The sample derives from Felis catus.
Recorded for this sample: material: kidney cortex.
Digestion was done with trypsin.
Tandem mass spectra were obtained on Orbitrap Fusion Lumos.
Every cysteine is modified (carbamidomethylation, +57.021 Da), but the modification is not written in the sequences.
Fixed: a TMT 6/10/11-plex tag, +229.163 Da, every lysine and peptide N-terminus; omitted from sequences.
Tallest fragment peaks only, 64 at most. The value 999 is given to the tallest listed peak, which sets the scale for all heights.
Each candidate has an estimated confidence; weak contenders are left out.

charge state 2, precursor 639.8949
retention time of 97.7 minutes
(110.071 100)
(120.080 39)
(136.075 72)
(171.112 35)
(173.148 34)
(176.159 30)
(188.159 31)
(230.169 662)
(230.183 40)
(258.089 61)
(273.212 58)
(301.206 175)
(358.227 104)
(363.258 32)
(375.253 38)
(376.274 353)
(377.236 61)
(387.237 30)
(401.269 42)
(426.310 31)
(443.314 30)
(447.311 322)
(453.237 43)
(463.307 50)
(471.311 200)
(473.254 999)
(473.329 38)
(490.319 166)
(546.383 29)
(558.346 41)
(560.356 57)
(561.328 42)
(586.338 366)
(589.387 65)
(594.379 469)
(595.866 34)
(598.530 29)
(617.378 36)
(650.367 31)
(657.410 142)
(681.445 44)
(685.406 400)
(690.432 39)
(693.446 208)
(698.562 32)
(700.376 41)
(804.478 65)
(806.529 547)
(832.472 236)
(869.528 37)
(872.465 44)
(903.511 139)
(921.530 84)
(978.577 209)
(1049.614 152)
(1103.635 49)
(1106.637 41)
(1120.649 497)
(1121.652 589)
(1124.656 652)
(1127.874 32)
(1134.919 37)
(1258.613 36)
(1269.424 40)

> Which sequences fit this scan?
AGDLVFAK
Estimated confidence: confident

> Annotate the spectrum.
  120.080 imm. F
  230.169 intact tag
  273.212 a_1
  301.206 b_1
  358.227 b_2
  376.274 y_1
  447.311 y_2
  473.254 b_3
  558.346 a_4
  586.338 b_4
  594.379 y_3
  657.410 a_5
  685.406 b_5
  693.446 y_4
  804.478 a_6
  806.529 y_5
  832.472 b_6
  903.511 b_7
  978.577 y_7

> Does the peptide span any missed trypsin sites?
Missed cleavages: none.

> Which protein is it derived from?
PWWP domain-containing protein (HDGFL3, A0ABI7ZYB6), residues 11 to 18.

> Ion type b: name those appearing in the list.
b1, b2, b3, b4, b5, b6 and b7.